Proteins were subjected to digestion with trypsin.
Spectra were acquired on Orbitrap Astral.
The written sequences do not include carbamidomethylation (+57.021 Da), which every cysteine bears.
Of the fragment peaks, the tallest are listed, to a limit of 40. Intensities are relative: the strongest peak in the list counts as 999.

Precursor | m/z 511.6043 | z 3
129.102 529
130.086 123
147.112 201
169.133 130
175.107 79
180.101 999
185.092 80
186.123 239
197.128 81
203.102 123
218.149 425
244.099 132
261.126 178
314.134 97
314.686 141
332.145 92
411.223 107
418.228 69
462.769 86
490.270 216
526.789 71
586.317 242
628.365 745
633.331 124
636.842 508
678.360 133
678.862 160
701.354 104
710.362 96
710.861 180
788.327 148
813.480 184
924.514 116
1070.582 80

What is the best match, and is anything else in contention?
LM[Oxidation]TTEQGKPLAEAK, 99%

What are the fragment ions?
- 129.102: y1-H2O+
- 130.086: y1-NH3+
- 147.112: y1+
- 175.107: internal-TT-CO
- 185.092: internal-TT-H2O
- 186.123: internal-GK
- 197.128: b2-CH4SO+
- 203.102: internal-TT
- 218.149: y2+
- 261.126: b2+
- 314.134: internal-TTE-H2O
- 314.686: y6++
- 332.145: internal-TTE
- 411.223: internal-PLAE
- 418.228: y4+
- 490.270: prec-CH4SO+++
- 526.789: y10-H2O++
- 586.317: y11++
- 628.365: y6+
- 636.842: y12++
- 678.360: y13-CH4SO++
- 678.862: y13-CH4SO++ isotope
- 701.354: y13-H2O++
- 710.362: y13++
- 813.480: y8+
- 924.514: y9-NH3+
- 1070.582: y10+